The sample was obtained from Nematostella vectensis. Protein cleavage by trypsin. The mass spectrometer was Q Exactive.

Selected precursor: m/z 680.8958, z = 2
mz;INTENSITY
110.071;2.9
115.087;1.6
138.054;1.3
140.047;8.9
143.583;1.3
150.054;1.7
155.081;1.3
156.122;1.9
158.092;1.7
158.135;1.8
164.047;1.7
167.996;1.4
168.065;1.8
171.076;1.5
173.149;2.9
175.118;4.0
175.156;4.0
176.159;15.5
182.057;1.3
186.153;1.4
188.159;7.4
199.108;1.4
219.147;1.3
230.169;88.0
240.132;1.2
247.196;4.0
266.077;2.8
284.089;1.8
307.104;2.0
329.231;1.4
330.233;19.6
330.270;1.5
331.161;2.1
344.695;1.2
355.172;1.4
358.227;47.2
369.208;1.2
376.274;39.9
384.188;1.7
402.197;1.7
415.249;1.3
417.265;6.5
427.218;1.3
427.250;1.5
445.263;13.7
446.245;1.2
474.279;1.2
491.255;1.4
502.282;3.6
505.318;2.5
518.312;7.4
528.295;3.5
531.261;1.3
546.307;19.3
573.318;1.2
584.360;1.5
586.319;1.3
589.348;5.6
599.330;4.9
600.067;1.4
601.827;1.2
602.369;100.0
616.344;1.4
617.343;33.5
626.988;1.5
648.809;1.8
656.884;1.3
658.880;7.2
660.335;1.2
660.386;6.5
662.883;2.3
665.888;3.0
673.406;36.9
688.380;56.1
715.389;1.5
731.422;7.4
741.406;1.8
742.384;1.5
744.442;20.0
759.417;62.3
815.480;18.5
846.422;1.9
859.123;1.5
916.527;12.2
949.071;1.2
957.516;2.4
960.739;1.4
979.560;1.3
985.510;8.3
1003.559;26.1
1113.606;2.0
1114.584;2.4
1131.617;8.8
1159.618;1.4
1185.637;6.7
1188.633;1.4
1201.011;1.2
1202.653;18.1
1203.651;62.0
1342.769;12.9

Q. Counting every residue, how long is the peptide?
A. It contains 9 residues.

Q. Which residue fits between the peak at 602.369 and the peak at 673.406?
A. The distance between the peaks is 71.037, which fits the residue mass of alanine (A), 71.037.

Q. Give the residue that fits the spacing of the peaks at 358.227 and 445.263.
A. Gap 87.036: serine (S), residue mass 87.032.

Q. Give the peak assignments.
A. 376.274 = y1 +K(tmt), 505.318 = y2 +E, 602.369 = y3 +P, 673.406 = y4 +A, 744.442 = y5 +A, 815.480 = y6 +A, 916.527 = y7 +T, 1003.559 = y8 +S, 502.282 = y8++, 358.227 = b1 +(tmt)-Q, 445.263 = b2 +S, 546.307 = b3 +T, 617.343 = b4 +A, 688.380 = b5 +A, 759.417 = b6 +A, 985.510 = b8 +PE, 584.360 = y3-H2O, 427.250 = b2-H2O, 528.295 = b3-H2O, 599.330 = b4-H2O, 741.406 = b6-H2O, 742.384 = b6-NH3, 330.233 = a1, 417.265 = a2, 518.312 = a3, 589.348 = a4, 660.386 = a5, 731.422 = a6, 957.516 = a8, 240.132 = internal-AAP, 331.161 = internal-STAA, 230.169 = cleaved tag

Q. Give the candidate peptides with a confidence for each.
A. {"(tmt)-QSTAAAPEK(tmt)": 0.99}

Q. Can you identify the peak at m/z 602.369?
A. The ion y3 accounts for m/z 602.369: the last 3 residues (PEK), charge 1+.